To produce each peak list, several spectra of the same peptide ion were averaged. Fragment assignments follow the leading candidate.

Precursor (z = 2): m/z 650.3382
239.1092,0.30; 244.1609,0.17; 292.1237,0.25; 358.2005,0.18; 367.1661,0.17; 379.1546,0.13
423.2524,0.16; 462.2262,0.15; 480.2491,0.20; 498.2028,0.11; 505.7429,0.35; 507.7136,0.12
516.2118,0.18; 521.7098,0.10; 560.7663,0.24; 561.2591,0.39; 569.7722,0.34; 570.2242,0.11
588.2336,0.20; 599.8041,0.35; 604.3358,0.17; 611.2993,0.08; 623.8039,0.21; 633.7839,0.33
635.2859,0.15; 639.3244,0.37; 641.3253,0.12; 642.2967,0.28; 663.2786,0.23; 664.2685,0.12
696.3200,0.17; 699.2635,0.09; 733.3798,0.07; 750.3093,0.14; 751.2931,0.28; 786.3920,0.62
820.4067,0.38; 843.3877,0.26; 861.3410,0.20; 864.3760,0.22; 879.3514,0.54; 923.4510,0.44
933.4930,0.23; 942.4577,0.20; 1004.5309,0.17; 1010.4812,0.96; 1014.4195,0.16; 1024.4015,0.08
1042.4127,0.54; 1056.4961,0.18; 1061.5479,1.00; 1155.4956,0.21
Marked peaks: 244.1609 = y2 +PK | 358.2005 = y3 +N | 604.3358 = y5 +FV | 733.3798 = y6 +E | 820.4067 = y7 +S | 933.4930 = y8 +I | 1004.5309 = y9 +A | 1061.5479 = y10 +G | 599.8041 = y11++ +H | 239.1092 = b2 +TH | 367.1661 = b4 +GA | 480.2491 = b5 +I | 696.3200 = b7 +SE | 843.3877 = b8 +F | 942.4577 = b9 +V | 1056.4961 = b10 +N | 641.3253 = parent-H2O++
Candidate sequences: {"THGAISEFVNPK": "firm"}
Chemical formula: C58H90N16O18 | Monoisotopic mass: 1298.6619 Da | Matched intensity: 32% | Backbone bonds with an ion: 10 of 11 | Residues the ladder does not order: P11-K12

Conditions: Taxon: Zea mays. The spectra were recorded with CID fragmentation.